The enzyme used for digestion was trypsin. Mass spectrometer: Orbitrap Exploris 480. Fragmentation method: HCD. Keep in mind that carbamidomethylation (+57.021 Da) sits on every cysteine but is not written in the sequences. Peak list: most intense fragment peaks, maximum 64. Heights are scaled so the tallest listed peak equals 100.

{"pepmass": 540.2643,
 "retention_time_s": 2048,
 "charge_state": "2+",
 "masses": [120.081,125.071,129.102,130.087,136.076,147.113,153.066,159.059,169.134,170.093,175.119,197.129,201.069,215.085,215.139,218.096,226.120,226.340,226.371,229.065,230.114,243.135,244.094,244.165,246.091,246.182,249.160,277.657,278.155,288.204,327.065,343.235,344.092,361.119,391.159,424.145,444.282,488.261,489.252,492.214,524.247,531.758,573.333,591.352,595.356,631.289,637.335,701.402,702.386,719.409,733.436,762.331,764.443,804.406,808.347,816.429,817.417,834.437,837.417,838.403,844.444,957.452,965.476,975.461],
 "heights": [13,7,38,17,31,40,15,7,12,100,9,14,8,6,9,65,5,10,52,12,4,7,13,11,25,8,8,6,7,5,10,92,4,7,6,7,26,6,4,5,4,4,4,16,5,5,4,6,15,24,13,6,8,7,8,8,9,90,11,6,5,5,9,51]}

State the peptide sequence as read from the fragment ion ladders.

Precursor neutral mass is 1078.514 Da (m/z 540.2643, charge state 2+).

From a start of water plus a proton (19.018), the y ions read from the C-terminal end:
y1 147.113: +128.095 = K
y2 246.182: +99.069 = V
y3 343.235: +97.053 = P
y4 444.282: +101.047 = T
y5 591.352: +147.070 = F
y6 719.409: +128.057 = Q
y7 834.437: +115.028 = D
y8 965.476: +131.039 = M
Mass difference, last y ion to MH+: 114.05 = N

b series, N-terminal residue first, counted from a proton (1.007):
b2 246.091: +245.084 = a gap that may be M + N (this step gives no order)
b3 361.119: +115.028 = D

Peptide matched to the spectrum: NMDQFTPVK, computed mass 1078.512 Da.

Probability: 99%
Peak assignments:
147.113,y(1)
246.182,y(2)
343.235,y(3)
444.282,y(4)
591.352,y(5)
719.409,y(6)
834.437,y(7)
965.476,y(8)
246.091,b(2)
361.119,b(3)
129.102,y(1)-H2O
130.087,y(1)-NH3
701.402,y(6)-H2O
702.386,y(6)-NH3
816.429,y(7)-H2O
817.417,y(7)-NH3
229.065,b(2)-NH3
344.092,b(3)-NH3
218.096,a(2)
169.134,internal-PV-CO
197.129,internal-PV
244.094,internal-DQ
391.159,internal-DQF
120.081,imm F